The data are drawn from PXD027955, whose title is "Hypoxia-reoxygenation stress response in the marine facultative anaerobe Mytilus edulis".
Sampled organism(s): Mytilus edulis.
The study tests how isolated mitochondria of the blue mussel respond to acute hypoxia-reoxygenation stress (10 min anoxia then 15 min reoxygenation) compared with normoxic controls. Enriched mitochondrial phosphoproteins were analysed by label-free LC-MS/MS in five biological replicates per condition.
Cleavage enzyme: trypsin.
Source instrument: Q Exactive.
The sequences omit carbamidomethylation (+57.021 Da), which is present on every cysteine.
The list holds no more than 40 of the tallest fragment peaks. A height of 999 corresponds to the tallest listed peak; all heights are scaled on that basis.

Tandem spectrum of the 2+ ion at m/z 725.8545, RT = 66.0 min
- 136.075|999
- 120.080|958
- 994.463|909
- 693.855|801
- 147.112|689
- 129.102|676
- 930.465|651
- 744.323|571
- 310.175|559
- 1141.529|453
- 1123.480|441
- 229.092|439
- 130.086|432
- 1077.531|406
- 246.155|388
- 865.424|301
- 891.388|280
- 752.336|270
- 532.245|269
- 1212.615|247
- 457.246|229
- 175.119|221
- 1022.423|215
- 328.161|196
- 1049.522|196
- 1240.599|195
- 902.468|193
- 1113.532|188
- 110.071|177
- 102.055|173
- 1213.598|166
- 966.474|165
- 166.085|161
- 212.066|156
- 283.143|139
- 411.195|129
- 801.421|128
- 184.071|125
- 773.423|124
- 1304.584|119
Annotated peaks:
- Y immonium, 136.075
- F immonium, 120.080
- b(8), 994.463
- prec-CH4SO(2+), 693.855
- y(1), 147.112
- y(1)-H2O, 129.102
- b(8)-CH4SO, 930.465
- y(2), 310.175
- b(9), 1141.529
- y(1)-NH3, 130.086
- b(9)-CH4SO, 1077.531
- b(7), 865.424
- b(6), 752.336
- y(3), 457.246
- b(10)-CH4SO, 1240.599
- a(9), 1113.532
- E immonium, 102.055
- a(8), 966.474
- b(7)-CH4SO, 801.421
- b(10), 1304.584
Call: RPM[+15.9949]TSYLEFYK
Match probability: 0.99
Modifications: oxidation on M3
Mass error: -1.2 ppm
Backbone bonds with an ion: 5 of 10
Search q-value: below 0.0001
From protein: TFAM (MEDL_12468, A0A8S3QLQ9)
Location: 56-66
Protein's organism: Mytilus edulis